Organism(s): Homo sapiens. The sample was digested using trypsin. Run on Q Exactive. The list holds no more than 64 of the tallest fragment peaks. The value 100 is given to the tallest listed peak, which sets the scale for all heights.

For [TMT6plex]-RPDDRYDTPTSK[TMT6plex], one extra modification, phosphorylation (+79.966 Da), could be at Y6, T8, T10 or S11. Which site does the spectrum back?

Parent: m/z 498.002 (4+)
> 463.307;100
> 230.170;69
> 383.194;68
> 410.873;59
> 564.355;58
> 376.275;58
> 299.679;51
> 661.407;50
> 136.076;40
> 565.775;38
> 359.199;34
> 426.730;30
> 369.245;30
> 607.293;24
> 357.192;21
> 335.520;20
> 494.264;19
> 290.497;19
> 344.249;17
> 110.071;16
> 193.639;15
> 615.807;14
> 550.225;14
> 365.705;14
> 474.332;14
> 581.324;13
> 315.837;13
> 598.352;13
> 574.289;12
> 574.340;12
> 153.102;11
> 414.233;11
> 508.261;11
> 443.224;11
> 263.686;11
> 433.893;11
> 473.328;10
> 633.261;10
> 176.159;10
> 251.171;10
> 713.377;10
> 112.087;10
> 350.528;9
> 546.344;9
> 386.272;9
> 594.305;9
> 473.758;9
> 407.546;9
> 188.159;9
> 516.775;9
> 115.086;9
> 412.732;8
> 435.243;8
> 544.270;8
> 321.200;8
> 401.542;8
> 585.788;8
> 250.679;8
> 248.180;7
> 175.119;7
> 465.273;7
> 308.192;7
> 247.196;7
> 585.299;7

What is seen for b7(3+) at 383.194, b6(2+) at 516.775 and b7(2+) at 574.289 fits T8 and does not fit Y6. The ions y3 at 564.355 and y4 at 661.407 fit T8 and not T10. Looking at y2 at 463.307, y3 at 564.355 and y4 at 661.407, the match is with T8, not with S11. T8 carries the modification: [TMT6plex]-RPDDRYDT[Phospho]PTSK[TMT6plex].

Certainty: confident
Annotation:
m/z 376.275: y1
m/z 463.307: y2
m/z 564.355: y3
m/z 661.407: y4
m/z 386.272: b1
m/z 193.639: b1(2+)
m/z 598.352: b3
m/z 299.679: b3(2+)
m/z 713.377: b4
m/z 357.192: b4(2+)
m/z 435.243: b5(2+)
m/z 290.497: b5(3+)
m/z 516.775: b6(2+)
m/z 574.289: b7(2+)
m/z 383.194: b7(3+)
m/z 546.344: y3-18
m/z 581.324: b3-17
m/z 426.730: b5-17(2+)
m/z 508.261: b6-17(2+)
m/z 565.775: b7-17(2+)
m/z 615.807: b8-98(2+)
m/z 550.225: internal DDRY
m/z 112.087: Imm-R-17
m/z 136.076: Imm-Y
m/z 230.170: intact tag